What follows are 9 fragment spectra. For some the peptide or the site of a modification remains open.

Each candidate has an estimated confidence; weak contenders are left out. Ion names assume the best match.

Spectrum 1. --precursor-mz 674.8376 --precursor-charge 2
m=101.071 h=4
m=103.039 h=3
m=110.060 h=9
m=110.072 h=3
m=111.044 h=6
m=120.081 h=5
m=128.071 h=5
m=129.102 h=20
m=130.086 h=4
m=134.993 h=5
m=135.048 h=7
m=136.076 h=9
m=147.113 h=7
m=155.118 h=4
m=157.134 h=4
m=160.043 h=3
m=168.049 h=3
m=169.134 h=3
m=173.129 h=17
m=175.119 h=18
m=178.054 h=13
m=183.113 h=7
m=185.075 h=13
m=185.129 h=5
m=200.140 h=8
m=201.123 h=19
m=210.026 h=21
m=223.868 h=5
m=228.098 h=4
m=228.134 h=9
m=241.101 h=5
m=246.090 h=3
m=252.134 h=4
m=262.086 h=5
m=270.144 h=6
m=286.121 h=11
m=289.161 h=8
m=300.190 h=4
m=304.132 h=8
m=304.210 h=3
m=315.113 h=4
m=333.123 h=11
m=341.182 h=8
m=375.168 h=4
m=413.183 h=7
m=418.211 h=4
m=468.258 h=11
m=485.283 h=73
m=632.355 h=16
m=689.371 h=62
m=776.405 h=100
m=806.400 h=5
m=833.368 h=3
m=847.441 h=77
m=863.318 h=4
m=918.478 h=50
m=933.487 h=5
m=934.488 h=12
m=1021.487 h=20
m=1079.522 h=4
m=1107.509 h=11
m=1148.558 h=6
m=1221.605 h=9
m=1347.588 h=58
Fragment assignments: none
Putative IDs: unassigned

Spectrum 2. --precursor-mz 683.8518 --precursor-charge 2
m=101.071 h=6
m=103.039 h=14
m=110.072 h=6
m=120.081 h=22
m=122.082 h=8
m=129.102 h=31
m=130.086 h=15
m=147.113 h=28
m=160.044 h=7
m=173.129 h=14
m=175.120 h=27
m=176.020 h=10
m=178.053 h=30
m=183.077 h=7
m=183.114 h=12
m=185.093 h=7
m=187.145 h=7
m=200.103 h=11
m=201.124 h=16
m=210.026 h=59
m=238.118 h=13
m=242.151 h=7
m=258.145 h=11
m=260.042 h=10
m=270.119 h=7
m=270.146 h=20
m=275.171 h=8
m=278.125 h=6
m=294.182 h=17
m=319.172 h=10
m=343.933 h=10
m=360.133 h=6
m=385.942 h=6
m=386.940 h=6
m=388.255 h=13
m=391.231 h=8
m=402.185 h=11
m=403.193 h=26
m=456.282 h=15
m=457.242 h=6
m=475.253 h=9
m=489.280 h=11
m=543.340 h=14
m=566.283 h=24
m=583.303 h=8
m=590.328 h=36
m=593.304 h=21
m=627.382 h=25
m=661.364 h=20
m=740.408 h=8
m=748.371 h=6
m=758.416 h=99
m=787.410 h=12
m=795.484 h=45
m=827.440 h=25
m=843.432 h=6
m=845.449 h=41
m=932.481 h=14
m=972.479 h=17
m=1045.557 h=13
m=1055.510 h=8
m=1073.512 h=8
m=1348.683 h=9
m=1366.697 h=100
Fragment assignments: y1 = 147.113; y2 = 294.182; y3 = 457.242; y7 = 845.449; b2 = 201.124; b3 = 258.145; b10 = 1073.512; y1-H2O = 129.102; y1-NH3 = 130.086; b2-H2O = 183.114; b4-H2O = 403.193; b10-H2O = 1055.510; a2 = 173.129; precursor = 1366.697; Imm-F = 120.081
Putative IDs:
- TVGYTVAAFYFK, 70%

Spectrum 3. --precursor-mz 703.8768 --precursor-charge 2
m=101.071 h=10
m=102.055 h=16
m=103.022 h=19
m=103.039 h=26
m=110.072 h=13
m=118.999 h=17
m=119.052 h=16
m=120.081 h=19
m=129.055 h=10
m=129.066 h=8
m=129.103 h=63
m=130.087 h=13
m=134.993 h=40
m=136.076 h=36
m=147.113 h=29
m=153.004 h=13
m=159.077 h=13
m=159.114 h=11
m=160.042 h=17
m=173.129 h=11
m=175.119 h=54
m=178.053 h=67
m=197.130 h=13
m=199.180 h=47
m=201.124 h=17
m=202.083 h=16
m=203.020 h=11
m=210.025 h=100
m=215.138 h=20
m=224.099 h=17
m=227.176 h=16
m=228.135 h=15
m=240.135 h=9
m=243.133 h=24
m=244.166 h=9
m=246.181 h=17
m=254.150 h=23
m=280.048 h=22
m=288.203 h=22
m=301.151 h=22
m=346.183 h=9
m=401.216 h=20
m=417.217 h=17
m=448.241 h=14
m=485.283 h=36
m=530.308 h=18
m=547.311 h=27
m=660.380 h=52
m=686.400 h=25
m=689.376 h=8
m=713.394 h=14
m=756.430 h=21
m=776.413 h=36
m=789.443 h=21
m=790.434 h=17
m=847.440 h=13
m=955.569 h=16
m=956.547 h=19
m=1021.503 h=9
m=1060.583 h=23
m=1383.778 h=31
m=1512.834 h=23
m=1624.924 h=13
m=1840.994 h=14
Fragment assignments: none
Putative IDs: no confident match

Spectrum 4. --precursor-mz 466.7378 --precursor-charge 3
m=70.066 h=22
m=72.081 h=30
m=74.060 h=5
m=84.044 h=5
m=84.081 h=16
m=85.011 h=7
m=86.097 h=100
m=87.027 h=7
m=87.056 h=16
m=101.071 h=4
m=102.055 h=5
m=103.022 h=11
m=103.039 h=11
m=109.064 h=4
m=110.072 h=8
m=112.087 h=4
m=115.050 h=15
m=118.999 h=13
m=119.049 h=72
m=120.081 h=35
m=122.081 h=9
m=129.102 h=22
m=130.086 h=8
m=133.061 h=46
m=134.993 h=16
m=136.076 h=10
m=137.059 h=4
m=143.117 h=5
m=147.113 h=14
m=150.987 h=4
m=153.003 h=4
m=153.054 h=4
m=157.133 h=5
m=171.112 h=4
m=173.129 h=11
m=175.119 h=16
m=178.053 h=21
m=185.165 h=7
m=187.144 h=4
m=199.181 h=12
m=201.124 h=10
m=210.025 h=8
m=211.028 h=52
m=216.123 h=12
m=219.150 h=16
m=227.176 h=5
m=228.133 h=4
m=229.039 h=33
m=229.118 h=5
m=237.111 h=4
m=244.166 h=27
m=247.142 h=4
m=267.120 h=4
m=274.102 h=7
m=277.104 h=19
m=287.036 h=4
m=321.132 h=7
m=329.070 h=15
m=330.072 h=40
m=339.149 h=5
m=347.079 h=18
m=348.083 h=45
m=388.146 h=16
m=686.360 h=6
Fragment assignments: none
Putative IDs: unidentified

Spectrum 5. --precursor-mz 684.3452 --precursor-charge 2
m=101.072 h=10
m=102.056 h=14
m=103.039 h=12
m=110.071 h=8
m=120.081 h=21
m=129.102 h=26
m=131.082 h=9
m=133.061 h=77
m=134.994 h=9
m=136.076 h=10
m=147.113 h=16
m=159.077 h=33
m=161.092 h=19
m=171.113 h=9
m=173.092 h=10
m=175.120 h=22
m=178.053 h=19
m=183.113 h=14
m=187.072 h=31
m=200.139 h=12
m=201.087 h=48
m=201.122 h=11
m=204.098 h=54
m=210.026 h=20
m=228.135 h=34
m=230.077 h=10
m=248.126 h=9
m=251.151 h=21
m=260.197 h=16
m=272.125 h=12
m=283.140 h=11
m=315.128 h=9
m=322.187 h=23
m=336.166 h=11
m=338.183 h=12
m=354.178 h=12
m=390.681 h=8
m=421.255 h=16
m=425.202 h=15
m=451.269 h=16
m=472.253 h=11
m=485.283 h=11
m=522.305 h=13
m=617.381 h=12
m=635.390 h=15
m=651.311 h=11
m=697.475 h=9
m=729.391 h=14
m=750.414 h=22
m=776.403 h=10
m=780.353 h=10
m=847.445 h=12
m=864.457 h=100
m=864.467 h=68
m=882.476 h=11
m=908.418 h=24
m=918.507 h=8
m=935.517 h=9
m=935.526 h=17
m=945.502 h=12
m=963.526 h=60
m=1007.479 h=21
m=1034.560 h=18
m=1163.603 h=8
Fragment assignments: none
Putative IDs: none found

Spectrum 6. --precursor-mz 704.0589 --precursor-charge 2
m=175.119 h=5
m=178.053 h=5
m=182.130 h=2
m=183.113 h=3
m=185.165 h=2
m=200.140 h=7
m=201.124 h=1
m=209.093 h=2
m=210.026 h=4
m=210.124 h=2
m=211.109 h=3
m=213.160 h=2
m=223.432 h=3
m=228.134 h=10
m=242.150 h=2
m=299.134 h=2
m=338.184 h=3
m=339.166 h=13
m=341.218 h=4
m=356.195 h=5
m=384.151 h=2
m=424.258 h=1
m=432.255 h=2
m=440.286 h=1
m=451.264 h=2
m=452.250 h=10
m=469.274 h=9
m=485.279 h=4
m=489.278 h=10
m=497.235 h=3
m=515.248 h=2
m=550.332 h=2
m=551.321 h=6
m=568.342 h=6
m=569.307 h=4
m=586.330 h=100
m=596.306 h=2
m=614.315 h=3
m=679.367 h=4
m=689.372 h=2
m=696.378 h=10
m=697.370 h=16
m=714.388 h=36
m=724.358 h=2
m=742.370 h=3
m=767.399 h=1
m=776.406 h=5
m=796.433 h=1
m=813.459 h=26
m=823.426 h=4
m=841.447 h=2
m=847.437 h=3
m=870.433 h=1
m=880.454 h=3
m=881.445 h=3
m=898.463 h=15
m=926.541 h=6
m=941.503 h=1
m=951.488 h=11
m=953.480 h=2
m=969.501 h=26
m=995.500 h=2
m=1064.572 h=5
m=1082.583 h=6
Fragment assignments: none
Putative IDs: unknown

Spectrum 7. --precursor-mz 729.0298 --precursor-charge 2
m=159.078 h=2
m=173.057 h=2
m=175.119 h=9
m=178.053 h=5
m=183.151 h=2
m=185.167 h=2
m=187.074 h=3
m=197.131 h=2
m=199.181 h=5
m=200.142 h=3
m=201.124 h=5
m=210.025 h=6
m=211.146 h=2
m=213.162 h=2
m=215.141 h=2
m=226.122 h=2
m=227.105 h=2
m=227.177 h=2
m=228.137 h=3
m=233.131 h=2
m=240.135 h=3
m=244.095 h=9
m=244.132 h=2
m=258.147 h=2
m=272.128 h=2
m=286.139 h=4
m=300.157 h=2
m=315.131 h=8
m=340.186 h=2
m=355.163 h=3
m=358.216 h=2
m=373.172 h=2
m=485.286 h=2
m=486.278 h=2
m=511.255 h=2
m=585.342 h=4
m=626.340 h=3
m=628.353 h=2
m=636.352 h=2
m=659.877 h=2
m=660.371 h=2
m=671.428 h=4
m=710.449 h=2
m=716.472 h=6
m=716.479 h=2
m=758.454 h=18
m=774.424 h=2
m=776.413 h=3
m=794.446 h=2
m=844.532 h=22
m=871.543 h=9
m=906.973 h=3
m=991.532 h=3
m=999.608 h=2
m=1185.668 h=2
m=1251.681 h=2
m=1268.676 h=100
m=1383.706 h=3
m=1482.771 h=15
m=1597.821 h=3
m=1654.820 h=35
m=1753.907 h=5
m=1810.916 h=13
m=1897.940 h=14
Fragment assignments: none
Putative IDs: unassigned

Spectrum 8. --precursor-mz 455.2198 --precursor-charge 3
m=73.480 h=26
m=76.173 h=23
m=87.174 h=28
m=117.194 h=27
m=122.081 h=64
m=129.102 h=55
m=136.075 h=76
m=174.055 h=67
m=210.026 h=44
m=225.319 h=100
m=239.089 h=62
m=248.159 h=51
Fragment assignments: b2++ = 129.102
Putative IDs:
- KKQESDNDANSK, 30%

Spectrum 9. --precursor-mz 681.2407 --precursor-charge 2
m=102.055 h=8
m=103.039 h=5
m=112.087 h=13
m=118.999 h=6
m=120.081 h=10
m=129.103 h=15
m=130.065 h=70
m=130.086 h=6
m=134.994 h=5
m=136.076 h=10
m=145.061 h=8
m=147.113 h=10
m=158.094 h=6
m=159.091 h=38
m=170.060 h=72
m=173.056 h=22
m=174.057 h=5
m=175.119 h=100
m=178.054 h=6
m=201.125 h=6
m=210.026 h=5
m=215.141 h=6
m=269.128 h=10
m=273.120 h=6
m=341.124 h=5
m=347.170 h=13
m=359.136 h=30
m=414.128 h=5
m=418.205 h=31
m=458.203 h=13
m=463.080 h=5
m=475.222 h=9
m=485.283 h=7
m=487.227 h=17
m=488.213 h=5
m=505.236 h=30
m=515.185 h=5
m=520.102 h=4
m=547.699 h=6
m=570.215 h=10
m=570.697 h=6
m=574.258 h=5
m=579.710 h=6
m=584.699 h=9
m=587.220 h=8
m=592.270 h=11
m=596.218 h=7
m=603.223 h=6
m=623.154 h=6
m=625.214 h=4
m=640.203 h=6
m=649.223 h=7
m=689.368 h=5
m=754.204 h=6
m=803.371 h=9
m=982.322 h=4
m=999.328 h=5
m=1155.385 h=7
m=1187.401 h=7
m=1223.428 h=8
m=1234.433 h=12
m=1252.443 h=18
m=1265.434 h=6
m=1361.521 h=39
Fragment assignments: none
Putative IDs: unassigned

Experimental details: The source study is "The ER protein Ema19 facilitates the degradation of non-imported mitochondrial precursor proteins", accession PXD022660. Species listed for the study: Chlamydomonas reinhardtii and Saccharomyces cerevisiae. Digestion was done with trypsin. Recorded on Q Exactive HF. Charge deconvolution was applied to those fragments whose charge was readable.